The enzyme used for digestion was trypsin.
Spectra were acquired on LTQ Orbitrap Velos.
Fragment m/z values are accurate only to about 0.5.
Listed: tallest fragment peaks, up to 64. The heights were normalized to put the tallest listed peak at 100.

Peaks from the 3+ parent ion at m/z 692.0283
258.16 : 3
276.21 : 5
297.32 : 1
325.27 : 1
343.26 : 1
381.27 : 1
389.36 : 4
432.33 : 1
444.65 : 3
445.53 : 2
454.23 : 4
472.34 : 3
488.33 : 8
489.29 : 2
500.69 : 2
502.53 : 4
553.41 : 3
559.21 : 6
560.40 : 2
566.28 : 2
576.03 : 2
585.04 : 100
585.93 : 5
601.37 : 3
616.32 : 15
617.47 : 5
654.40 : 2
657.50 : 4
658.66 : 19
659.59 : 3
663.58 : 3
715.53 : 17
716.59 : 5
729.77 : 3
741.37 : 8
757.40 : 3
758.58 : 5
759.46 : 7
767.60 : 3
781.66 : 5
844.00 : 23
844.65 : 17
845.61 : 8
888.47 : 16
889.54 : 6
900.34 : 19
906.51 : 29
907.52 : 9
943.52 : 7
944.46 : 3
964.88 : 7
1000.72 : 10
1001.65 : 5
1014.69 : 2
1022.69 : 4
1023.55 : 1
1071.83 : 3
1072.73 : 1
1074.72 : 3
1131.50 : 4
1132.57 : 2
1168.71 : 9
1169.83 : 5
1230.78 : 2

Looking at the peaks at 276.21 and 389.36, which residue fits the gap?
The two peaks differ by 113.15; this matches leucine or isoleucine (L/I), residue mass 113.08.

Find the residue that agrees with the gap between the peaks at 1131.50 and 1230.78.
The spacing comes out at 99.28. That corresponds to valine (V), residue mass 99.07.

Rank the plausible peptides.
VQDSEISFPAGVEVQVLEK
Probability correct: 0.99

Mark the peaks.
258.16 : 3 [y2-H2O+]
276.21 : 5 [y2+]
297.32 : 1 [?]
325.27 : 1 [?]
343.26 : 1 [b3+]
381.27 : 1 [?]
389.36 : 4 [y3+]
432.33 : 1 [?]
444.65 : 3 [?]
445.53 : 2 [?]
454.23 : 4 [?]
472.34 : 3 [y8++]
488.33 : 8 [y4+]
489.29 : 2 [y4+ isotope]
500.69 : 2 [?]
502.53 : 4 [b9++]
553.41 : 3 [?]
559.21 : 6 [b5+]
560.40 : 2 [b5+ isotope]
566.28 : 2 [b11++]
576.03 : 2 [?]
585.04 : 100 [y11++]
585.93 : 5 [?]
601.37 : 3 [?]
616.32 : 15 [?]
617.47 : 5 [?]
654.40 : 2 [b6-H2O+]
657.50 : 4 [?]
658.66 : 19 [y12++]
659.59 : 3 [?]
663.58 : 3 [?]
715.53 : 17 [y6+]
716.59 : 5 [y6+ isotope]
729.77 : 3 [?]
741.37 : 8 [b7-H2O+]
757.40 : 3 [?]
758.58 : 5 [y14++]
759.46 : 7 [b7+]
767.60 : 3 [?]
781.66 : 5 [?]
844.00 : 23 [?]
844.65 : 17 [y7+]
845.61 : 8 [y7+ isotope]
888.47 : 16 [b8-H2O+]
889.54 : 6 [?]
900.34 : 19 [b17++]
906.51 : 29 [b8+]
907.52 : 9 [b8+ isotope]
943.52 : 7 [y8+]
944.46 : 3 [y8+ isotope]
964.88 : 7 [?]
1000.72 : 10 [y9+]
1001.65 : 5 [y9+ isotope]
1014.69 : 2 [?]
1022.69 : 4 [?]
1023.55 : 1 [?]
1071.83 : 3 [y10+]
1072.73 : 1 [y10+ isotope]
1074.72 : 3 [b10+]
1131.50 : 4 [b11+]
1132.57 : 2 [b11+ isotope]
1168.71 : 9 [y11+]
1169.83 : 5 [y11+ isotope]
1230.78 : 2 [b12+]